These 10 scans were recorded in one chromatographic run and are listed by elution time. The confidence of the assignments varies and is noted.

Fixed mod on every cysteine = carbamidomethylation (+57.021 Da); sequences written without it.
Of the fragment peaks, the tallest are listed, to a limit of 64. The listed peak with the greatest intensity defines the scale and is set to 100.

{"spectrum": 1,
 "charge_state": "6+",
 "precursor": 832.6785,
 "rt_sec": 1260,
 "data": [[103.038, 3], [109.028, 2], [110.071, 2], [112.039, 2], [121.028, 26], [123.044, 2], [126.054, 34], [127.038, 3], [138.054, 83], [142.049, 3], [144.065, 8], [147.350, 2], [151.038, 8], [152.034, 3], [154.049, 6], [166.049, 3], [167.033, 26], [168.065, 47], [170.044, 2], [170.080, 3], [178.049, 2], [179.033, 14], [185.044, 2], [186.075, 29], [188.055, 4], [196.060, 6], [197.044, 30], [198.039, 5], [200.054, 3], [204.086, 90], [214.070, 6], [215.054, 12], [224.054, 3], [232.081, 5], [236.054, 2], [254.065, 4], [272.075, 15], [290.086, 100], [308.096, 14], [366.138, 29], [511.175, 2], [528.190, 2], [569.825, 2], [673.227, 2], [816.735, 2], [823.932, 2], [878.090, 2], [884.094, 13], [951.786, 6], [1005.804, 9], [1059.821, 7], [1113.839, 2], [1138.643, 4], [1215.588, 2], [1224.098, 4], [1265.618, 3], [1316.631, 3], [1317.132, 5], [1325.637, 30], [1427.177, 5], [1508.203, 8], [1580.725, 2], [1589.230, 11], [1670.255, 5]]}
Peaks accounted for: none
ID: no peptide assigned

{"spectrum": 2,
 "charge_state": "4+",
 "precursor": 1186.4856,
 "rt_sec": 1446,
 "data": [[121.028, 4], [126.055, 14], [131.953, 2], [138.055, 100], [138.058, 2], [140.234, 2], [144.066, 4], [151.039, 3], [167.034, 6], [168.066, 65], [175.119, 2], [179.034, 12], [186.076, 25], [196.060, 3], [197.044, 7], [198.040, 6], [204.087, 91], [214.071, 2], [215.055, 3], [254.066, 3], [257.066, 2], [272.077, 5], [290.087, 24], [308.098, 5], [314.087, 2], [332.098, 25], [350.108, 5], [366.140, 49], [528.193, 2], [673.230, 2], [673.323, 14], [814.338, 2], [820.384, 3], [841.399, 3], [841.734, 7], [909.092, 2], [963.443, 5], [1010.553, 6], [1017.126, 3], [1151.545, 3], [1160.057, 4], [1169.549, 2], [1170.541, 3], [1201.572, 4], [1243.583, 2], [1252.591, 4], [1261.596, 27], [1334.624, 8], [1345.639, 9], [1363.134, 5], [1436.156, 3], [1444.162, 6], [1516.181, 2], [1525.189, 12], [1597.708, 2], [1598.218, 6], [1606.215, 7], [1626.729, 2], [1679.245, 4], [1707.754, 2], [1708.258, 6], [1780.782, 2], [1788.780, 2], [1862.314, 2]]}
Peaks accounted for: none
ID: no reliable match

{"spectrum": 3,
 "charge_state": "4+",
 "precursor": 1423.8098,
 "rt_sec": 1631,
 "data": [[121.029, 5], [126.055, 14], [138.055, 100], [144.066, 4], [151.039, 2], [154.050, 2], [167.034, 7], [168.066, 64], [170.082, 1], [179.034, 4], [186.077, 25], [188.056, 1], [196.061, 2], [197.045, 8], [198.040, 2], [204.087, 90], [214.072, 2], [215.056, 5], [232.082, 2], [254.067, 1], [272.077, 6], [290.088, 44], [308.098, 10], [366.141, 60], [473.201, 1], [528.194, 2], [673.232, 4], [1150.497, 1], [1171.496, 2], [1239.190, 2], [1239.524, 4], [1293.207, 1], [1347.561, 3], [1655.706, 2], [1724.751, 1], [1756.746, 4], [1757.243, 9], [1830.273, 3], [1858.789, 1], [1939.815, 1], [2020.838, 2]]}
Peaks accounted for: none
ID: no peptide assigned

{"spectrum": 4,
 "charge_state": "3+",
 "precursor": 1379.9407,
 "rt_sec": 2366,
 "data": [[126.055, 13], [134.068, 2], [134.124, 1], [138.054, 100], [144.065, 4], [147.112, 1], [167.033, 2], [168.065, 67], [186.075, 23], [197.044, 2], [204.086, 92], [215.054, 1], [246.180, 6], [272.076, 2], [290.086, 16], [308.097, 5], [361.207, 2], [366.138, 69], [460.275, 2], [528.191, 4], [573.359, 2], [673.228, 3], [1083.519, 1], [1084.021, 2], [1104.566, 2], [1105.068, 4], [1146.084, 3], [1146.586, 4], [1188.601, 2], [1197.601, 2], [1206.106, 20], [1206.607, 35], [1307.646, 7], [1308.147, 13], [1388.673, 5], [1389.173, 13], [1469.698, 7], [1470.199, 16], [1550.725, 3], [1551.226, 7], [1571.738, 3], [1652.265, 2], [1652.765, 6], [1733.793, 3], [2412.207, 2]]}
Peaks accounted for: 147.112 y1 +K | 246.180 y2 +V | 361.207 y3 +D | 460.275 y4 +V | 573.359 y5 +I | 138.054 ox HexNAc fragment | 144.065 ox HexNAc fragment | 168.065 ox HexNAc-2H2O | 186.075 ox HexNAc-H2O | 204.086 ox HexNAc | 290.086 ox NeuGc-H2O | 308.097 ox NeuGc | 366.138 ox HexHexNAc | 528.191 ox Hex2HexNAc | 1104.566 Y0²⁺ | 1206.106 Y1²⁺ | 1307.646 Y2²⁺ | 1388.673 Y3²⁺ | 1469.698 Y4²⁺ | 1550.725 Y5²⁺ | 1105.068 Y0²⁺ M+1 | 1206.607 Y1²⁺ M+1 | 1308.147 Y2²⁺ M+1 | 1389.173 Y3²⁺ M+1 | 1470.199 Y4²⁺ M+1 | 1551.226 Y5²⁺ M+1
ID: IN[Glycan:HexNAc4Hex5NeuGc1]VSYTGERPSSNMVIVDVK
Match confidence: 90%
Precursor error: +0.7 ppm
Share of listed intensity explained: 91%

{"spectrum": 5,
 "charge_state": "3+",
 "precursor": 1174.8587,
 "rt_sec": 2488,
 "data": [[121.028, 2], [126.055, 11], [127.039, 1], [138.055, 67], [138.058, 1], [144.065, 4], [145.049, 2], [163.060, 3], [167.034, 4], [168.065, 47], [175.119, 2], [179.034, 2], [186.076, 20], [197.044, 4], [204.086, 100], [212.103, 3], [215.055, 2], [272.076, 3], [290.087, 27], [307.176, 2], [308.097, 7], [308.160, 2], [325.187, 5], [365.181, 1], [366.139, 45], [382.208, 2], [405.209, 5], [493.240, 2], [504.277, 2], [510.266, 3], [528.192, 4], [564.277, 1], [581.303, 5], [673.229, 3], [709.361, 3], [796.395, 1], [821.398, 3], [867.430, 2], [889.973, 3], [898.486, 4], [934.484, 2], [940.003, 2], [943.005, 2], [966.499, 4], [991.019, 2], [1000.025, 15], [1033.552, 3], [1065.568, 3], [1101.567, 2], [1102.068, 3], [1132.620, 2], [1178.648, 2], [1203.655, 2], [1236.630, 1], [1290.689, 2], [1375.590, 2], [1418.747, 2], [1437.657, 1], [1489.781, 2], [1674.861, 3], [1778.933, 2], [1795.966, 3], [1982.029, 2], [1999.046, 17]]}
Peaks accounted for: 175.119 y1 +R | 405.209 y3 +TE | 504.277 y4 +V | 212.103 b2 +NP | 325.187 b3 +L | 382.208 b4 +G | 510.266 b5 +Q | 581.303 b6 +A | 709.361 b7 +Q | 796.395 b8 +S | 867.430 b9 +A | 966.499 b10 +V | 1065.568 b11 +V | 1178.648 b12 +I | 307.176 b3-H2O | 308.160 b3-NH3 | 365.181 b4-NH3 | 493.240 b5-NH3 | 564.277 b6-NH3 | 138.055 ox HexNAc fragment | 144.065 ox HexNAc fragment | 168.065 ox HexNAc-2H2O | 186.076 ox HexNAc-H2O | 204.086 ox HexNAc | 290.087 ox NeuGc-H2O | 308.097 ox NeuGc | 366.139 ox HexHexNAc | 528.192 ox Hex2HexNAc | 898.486 Y0²⁺ | 1000.025 Y1²⁺ | 1101.567 Y2²⁺ | 1795.966 Y0 | 1999.046 Y1 | 1102.068 Y2²⁺ M+1
ID: NPLGQAQSAVVIN[Glycan:HexNAc3Hex5NeuGc1]VTER
Match confidence: 90%
Precursor error: +0.8 ppm
Share of listed intensity explained: 84%

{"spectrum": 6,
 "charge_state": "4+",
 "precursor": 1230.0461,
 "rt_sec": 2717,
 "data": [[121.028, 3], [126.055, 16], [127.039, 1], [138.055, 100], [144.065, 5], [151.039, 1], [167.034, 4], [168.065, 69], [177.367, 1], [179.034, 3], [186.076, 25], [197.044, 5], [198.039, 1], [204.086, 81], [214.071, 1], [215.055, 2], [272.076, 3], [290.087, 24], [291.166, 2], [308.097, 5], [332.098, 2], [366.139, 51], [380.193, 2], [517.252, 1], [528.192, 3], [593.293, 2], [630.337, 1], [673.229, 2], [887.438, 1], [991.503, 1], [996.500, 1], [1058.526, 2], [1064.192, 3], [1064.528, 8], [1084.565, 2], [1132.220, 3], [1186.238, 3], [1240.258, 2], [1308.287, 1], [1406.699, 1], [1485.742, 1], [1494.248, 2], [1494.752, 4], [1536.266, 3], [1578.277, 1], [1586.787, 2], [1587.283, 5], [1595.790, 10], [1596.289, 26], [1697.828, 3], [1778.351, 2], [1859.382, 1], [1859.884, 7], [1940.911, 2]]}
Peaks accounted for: 291.166 y3 +GSK | 1084.565 y9 | 380.193 b3 +ELH | 517.252 b4 +H | 630.337 b5 +L | 887.438 b7 +QE | 138.055 ox HexNAc fragment | 144.065 ox HexNAc fragment | 168.065 ox HexNAc-2H2O | 186.076 ox HexNAc-H2O | 204.086 ox HexNAc | 290.087 ox NeuGc-H2O | 308.097 ox NeuGc | 366.139 ox HexHexNAc | 528.192 ox Hex2HexNAc | 996.500 Y0³⁺ | 1064.192 Y1³⁺ | 1494.248 Y0²⁺ | 1595.790 Y1²⁺ | 1778.351 Y3²⁺ | 1859.382 Y4²⁺ | 1064.528 Y1³⁺ M+1 | 1494.752 Y0²⁺ M+1 | 1596.289 Y1²⁺ M+1
ID: ELHHLQEQN[Glycan:HexNAc4Hex5NeuGc1]VSNVFLDKEEFFIGSK
Match confidence: 90%
Precursor error: +0.2 ppm
Share of listed intensity explained: 83%

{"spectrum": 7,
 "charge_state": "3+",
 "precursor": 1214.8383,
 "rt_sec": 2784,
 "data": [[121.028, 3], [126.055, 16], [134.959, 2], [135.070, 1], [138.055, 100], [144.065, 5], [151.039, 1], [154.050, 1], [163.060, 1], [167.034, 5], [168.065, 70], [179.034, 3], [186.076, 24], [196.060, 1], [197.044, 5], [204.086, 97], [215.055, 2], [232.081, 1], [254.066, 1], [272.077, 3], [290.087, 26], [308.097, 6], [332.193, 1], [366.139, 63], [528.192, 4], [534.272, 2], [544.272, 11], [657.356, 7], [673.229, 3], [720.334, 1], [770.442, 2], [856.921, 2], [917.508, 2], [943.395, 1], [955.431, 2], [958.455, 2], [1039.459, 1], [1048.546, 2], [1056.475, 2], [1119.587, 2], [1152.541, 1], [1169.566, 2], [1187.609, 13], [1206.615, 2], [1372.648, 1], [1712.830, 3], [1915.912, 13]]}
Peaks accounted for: 332.193 y3 +QGK | 544.272 y5 +PD | 657.356 y6 +L | 770.442 y7 +I | 917.508 y8 +F | 1048.546 y9 +M | 1119.587 y10 +A | 1206.615 y11 +S | 943.395 b9 | 1056.475 b10 +I | 1169.566 b11 +L | 1039.459 b10-NH3 | 1152.541 b11-NH3 | 138.055 ox HexNAc fragment | 144.065 ox HexNAc fragment | 168.065 ox HexNAc-2H2O | 186.076 ox HexNAc-H2O | 204.086 ox HexNAc | 290.087 ox NeuGc-H2O | 308.097 ox NeuGc | 366.139 ox HexHexNAc | 528.192 ox Hex2HexNAc | 856.921 Y0²⁺ | 958.455 Y1²⁺ | 1712.830 Y0 | 1915.912 Y1
ID: YTGN[Glycan:HexNAc4Hex5NeuGc1]ASAMFILPDQGK
Match confidence: 90%
Precursor error: -0.8 ppm
Share of listed intensity explained: 87%

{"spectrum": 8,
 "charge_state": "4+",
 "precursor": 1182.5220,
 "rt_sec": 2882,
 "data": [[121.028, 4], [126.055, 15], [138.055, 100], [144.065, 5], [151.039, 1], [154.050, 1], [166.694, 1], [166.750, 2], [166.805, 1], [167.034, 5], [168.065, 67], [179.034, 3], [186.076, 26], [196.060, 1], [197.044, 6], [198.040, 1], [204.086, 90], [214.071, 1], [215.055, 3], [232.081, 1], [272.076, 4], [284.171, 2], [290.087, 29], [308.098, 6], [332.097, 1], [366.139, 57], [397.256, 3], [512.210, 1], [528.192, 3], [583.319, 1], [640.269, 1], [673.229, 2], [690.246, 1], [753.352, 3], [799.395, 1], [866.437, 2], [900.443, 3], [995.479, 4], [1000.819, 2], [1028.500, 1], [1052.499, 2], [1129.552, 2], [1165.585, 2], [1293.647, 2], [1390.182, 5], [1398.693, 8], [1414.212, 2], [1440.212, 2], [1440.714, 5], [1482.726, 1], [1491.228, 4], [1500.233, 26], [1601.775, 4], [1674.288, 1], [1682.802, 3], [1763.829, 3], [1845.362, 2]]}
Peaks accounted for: 284.171 y2 +HK | 397.256 y3 +I | 583.319 y5 +AD | 799.395 y7 +SE | 900.443 y8 +T | 1028.500 y9 +Q | 1129.552 y10 +T | 512.210 b5 | 640.269 b6 +Q | 753.352 b7 +I | 866.437 b8 +L | 995.479 b9 +E | 1052.499 b10 +G | 1165.585 b11 +L | 1293.647 b12 +Q | 1440.714 b13 +F | 138.055 ox HexNAc fragment | 144.065 ox HexNAc fragment | 168.065 ox HexNAc-2H2O | 186.076 ox HexNAc-H2O | 204.086 ox HexNAc | 290.087 ox NeuGc-H2O | 308.098 ox NeuGc | 366.139 ox HexHexNAc | 528.192 ox Hex2HexNAc | 1398.693 Y0²⁺ | 1500.233 Y1²⁺ | 1601.775 Y2²⁺ | 1682.802 Y3²⁺ | 1763.829 Y4²⁺
ID: GDTHTQILEGLQFN[Glycan:HexNAc4Hex5NeuGc1]LTQTSEADIHK with an M+1 precursor
Match confidence: 90%
Share of listed intensity explained: 86%

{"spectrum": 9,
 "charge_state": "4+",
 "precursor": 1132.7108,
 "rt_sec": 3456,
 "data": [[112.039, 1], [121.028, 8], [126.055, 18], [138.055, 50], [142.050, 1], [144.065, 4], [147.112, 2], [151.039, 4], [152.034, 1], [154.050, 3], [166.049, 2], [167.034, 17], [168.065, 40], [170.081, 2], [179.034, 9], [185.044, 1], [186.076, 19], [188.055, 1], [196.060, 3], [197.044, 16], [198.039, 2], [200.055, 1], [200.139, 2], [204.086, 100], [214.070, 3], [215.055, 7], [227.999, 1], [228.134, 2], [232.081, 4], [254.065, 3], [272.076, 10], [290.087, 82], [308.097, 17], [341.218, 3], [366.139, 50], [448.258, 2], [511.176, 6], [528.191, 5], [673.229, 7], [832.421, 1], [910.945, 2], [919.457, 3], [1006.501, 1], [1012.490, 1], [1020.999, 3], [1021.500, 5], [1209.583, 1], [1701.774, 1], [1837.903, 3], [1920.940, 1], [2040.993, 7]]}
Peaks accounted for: 147.112 y1 +K | 448.258 y4 +GMI | 1006.501 y9 | 228.134 b2 +NL | 341.218 b3 +I | 832.421 b7 | 919.457 b8 +S | 200.139 a2 | 138.055 ox HexNAc fragment | 144.065 ox HexNAc fragment | 168.065 ox HexNAc-2H2O | 186.076 ox HexNAc-H2O | 204.086 ox HexNAc | 290.087 ox NeuGc-H2O | 308.097 ox NeuGc | 366.139 ox HexHexNAc | 528.191 ox Hex2HexNAc | 1020.999 Y1²⁺ | 1837.903 Y0 | 2040.993 Y1 | 1021.500 Y1²⁺ M+1
ID: NLINDYVSNQTQGMIK with an N-glycan of about 2690 Da, composition not settled
Match confidence: 90%

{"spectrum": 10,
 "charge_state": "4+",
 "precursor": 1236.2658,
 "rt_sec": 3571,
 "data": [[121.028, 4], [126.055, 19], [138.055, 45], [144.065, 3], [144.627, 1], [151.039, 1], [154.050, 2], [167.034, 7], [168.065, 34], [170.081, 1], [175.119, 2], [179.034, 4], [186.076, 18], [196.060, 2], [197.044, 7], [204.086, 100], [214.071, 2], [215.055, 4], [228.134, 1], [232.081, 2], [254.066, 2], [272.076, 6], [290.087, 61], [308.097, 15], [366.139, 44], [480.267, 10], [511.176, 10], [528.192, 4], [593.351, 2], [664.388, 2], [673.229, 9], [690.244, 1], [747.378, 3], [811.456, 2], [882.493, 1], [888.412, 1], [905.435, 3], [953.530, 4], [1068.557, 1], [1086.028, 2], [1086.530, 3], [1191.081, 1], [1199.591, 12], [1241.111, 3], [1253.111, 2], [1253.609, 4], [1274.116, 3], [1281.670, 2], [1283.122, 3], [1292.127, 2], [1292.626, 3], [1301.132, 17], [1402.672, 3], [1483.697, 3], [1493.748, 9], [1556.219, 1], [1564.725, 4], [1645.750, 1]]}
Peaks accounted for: 175.119 y1 +R | 480.267 y4 +PAH | 593.351 y5 +L | 664.388 y6 +A | 811.456 y7 +F | 882.493 y8 +A | 953.530 y9 +A | 1068.557 y10 +D | 1281.670 y12 +NV | 1493.748 y14 +PD | 747.378 y14²⁺ | 1086.028 y21²⁺ | 228.134 b2 +NI | 905.435 b9 | 888.412 b9-NH3 | 138.055 ox HexNAc fragment | 144.065 ox HexNAc fragment | 168.065 ox HexNAc-2H2O | 186.076 ox HexNAc-H2O | 204.086 ox HexNAc | 290.087 ox NeuGc-H2O | 308.097 ox NeuGc | 366.139 ox HexHexNAc | 528.192 ox Hex2HexNAc | 1199.591 Y0²⁺ | 1301.132 Y1²⁺ | 1402.672 Y2²⁺ | 1483.697 Y3²⁺ | 1564.725 Y4²⁺ | 1645.750 Y5²⁺ | 1086.530 y21²⁺ M+1
ID: N[Glycan:HexNAc4Hex5NeuGc3]ISEGFSGIPDNVDAAFALPAHR
Match confidence: 90%
Precursor error: +2.1 ppm
Share of listed intensity explained: 80%

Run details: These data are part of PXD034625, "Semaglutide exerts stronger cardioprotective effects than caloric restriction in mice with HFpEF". The sample was sourced from Mus musculus. Proteins from plasma digested with trypsin, peptides fractionated offline (Dionex Ultimate 3000), separated by Easy-nLC 1200 and measured on Orbitrap Exploris 480 or Q Exactive HF; DDA library runs, DIA for samples. Conditions of this sample: material: blood plasma. Protease: trypsin. Fragmentation type: HCD.